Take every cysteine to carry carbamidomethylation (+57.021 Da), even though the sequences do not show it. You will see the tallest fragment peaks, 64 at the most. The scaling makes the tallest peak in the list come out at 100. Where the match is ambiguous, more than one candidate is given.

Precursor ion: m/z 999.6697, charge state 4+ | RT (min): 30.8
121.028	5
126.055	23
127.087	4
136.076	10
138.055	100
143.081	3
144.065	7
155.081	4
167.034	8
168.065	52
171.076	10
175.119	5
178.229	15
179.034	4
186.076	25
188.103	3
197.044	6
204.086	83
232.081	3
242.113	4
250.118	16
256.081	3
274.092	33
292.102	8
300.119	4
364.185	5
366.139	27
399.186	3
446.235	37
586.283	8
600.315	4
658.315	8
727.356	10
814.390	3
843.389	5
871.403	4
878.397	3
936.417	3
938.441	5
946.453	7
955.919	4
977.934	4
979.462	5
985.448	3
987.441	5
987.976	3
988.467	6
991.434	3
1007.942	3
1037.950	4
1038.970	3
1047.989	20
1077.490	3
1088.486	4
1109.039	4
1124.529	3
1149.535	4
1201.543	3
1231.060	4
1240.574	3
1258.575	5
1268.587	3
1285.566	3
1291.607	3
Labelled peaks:
175.119 y(1)
446.235 y(4)
658.315 y(6)
878.397 y(8)
364.185 b(3)
600.315 b(5)
138.055 oxonium HexNAc fragment
144.065 oxonium HexNAc fragment
168.065 oxonium HexNAc-2H2O
186.076 oxonium HexNAc-H2O
204.086 oxonium HexNAc
366.139 oxonium HexHexNAc
946.453 Y0^2
1047.989 Y1^2
1149.535 Y2^2
300.119 internal DPS
136.076 imm(Y)
Candidate peptides:
1. TVYVHANQTGYPDPSSR, glycosylated (about 2102 Da of glycan, composition uncertain), taking the precursor as the M+2 isotope peak | strong

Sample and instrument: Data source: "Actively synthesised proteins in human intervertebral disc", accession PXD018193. The origin of the sample is Homo sapiens. Sample details: material: annulus fibrosus; treatment: ex vivo explant culture with heavy arginine and lysine in hypoxia (1% oxygen); time: 7 days; medium: arginine- and lysine-free alpha-MEM with 10% dialysed FBS, Arg6 and Lys4. The peptides result from digestion with trypsin. Which instrument and fragmentation? Orbitrap Fusion Lumos and HCD.